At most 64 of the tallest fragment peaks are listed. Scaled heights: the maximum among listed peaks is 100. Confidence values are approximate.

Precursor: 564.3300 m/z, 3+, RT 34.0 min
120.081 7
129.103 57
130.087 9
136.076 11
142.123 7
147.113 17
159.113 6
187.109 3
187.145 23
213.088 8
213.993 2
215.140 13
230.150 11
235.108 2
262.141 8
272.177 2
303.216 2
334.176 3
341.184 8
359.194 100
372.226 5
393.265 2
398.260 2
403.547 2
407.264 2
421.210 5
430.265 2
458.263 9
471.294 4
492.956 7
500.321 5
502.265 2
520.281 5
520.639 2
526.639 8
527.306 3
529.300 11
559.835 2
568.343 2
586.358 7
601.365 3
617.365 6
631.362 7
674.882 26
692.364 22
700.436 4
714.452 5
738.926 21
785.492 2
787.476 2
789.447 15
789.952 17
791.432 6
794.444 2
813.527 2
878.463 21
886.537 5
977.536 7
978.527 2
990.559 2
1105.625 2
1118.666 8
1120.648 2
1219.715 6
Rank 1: ITKSGVKVSVYAVPDK
Confidence: confident
Formula: C77H131N19O23 | Monoisotopic mass: 1689.9665 Da | Mass error: +1.0 ppm | Matched intensity: 87% | Backbone bonds with an ion: 14 of 15 | Protein: Endoplasmic reticulum aminopeptidase 1 (ERAP1, Q9NZ08) | Protein positions: 260-275 | Organism: Homo sapiens | Precursor neutral mass: 1689.968 Da
Annotation: 359.194 -> y3; 129.103 -> y1-H2O; 674.882 -> y13^2+; 187.145 -> a2; 692.364 -> y6; 878.463 -> y8; 738.926 -> y14^2+; 147.113 -> y1; 789.952 -> y15^2+ isotope; 789.447 -> y15^2+; 215.140 -> b2; 529.300 -> y5; 136.076 -> immonium Y; 230.150 -> TK internal; 130.087 -> y1-NH3; 458.263 -> y4; 262.141 -> y2; 213.088 -> PD internal; 341.184 -> y3-H2O; 526.639 -> y15^3+; 492.956 -> y14^3+; 977.536 -> y9; 631.362 -> y12^2+; 586.358 -> b6; 159.113 -> VS-CO internal; 791.432 -> y7; 617.365 -> b12^2+; 372.226 -> KSGV internal; 500.321 -> b10^2+; 421.210 -> SVYA internal; 714.452 -> b7; 187.109 -> VS internal; 334.176 -> VYA internal; 407.264 -> b8^2+; 568.343 -> b6-H2O; 235.108 -> YA internal; 813.527 -> b8; 398.260 -> b8-H2O^2+; 1105.625 -> y10; 430.265 -> b4

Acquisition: Species sampled: Homo sapiens. Digestion enzyme: trypsin. Ions fragmented via HCD.